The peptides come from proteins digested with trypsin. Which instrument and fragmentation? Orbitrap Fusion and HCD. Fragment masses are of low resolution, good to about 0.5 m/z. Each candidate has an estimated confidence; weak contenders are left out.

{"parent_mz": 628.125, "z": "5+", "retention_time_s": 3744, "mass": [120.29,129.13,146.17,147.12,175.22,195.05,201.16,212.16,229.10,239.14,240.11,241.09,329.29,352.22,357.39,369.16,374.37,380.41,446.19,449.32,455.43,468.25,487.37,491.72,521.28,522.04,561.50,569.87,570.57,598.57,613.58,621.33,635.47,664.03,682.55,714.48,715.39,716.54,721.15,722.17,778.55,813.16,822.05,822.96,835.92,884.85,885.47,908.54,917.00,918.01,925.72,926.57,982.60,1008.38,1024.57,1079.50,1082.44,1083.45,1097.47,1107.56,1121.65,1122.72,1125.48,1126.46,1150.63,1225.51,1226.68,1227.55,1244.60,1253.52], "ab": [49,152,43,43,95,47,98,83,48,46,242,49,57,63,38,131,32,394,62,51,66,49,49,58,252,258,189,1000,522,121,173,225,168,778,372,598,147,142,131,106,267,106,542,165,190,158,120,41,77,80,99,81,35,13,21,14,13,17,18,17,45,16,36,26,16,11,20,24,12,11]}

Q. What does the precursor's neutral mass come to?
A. 3135.589 Da [(m/z − 1.00728) × 5].

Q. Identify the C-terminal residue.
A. Arginine (R).

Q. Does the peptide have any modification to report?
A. Modifications to report: none.

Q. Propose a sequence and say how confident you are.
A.
- QQEVFDLIRDHISQTGMPPTRAEIAQR (99%)

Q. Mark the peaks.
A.
129.13,b2²⁺
175.22,y1
229.10,a2
239.14,b2-H2O
240.11,b2-NH3
369.16,b3-NH3
468.25,b4-NH3
487.37,y4
521.28,y9²⁺
569.87,y10²⁺
635.47,y11²⁺
664.03,y12²⁺
714.48,y13²⁺
778.55,y14²⁺
813.16,y15-H2O²⁺
822.05,y15²⁺
835.92,y22³⁺
884.85,y23³⁺
918.01,y24³⁺
925.72,b16-H2O²⁺
1024.57,y9-NH3
1121.65,y10-NH3
1122.72,y10-NH3 iso1
1227.55,b10-NH3
1244.60,b10

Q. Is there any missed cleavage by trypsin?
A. No cut occurred after R9 and R21, so the count is 2.

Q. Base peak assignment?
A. m/z: 569.87 | Ion: y10²⁺ | Description: the last 10 residues (PPTRAEIAQR), charge 2+

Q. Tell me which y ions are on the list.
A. y1, y4, y9, y10, y11, y12, y13, y14, y15, y22, y23 and y24.